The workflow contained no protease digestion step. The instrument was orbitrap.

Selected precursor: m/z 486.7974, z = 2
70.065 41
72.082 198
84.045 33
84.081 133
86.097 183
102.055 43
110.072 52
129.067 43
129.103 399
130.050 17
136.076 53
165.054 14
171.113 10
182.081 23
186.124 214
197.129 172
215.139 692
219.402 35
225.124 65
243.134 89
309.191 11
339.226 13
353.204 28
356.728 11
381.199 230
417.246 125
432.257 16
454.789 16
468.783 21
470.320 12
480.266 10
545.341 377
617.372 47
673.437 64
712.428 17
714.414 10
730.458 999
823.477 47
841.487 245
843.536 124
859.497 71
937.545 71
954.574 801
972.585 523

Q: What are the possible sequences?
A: EIGKKREL
Conf.: almost certain
Close rivals: nothing close

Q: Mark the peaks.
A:
84.045: imm. E-18
84.081: imm. K-17
86.097: imm. L/I
102.055: a1
171.113: internal IG
186.124: internal GK
215.139: a2
225.124: b2-18
243.134: b2
356.728: b6(2+)
417.246: y3
470.320: internal GKKR
545.341: y4
673.437: y5
730.458: y6
823.477: b7-18
841.487: b7
843.536: y7
972.585: precursor

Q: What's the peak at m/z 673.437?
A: The peak at m/z 673.437 is the ion y5, which here means the last 5 residues (KKREL), charge 1+.

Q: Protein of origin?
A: Nibrin (NBN, O60934), residues 619 to 626.

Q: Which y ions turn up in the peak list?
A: y3, y4, y5, y6 and y7.

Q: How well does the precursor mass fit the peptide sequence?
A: Theoretical m/z = 486.7955, thus error = +4.0 ppm.